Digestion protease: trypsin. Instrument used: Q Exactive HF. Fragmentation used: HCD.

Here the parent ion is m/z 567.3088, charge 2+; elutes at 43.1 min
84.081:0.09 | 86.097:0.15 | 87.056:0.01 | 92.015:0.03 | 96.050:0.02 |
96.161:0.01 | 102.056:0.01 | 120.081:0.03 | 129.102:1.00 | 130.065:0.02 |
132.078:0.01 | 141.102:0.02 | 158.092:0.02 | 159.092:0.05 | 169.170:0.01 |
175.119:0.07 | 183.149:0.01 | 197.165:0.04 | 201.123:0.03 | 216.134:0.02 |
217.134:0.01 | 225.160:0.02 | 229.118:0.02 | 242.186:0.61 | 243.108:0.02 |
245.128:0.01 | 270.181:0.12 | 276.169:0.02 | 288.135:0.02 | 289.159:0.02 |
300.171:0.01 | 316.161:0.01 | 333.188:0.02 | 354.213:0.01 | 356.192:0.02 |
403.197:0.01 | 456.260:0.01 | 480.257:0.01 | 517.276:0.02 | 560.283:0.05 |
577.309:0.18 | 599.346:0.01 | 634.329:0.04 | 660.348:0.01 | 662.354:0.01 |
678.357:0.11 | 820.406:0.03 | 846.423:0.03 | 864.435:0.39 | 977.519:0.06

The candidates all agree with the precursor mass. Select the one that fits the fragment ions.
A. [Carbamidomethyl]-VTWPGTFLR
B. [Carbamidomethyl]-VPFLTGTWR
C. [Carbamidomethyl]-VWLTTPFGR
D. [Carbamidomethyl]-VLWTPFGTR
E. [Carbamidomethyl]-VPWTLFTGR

Candidate D: [Carbamidomethyl]-VLWTPFGTR.

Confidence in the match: 85%
Peak assignments: 86.097 (immonium L/I); 120.081 (immonium F); 129.102 (a1); 158.092 (y1-NH3); 159.092 (immonium W); 175.119 (y1); 217.134 (internal PF-CO); 242.186 (a2); 245.128 (internal PF); 270.181 (b2); 276.169 (y2); 288.135 (internal WT); 289.159 (y5²⁺); 300.171 (internal LW); 316.161 (y3-NH3); 333.188 (y3); 403.197 (internal TPFG); 456.260 (b3); 480.257 (y4); 560.283 (y5-NH3); 577.309 (y5); 660.348 (y6-H2O); 678.357 (y6); 846.423 (y7-H2O); 864.435 (y7); 977.519 (y8)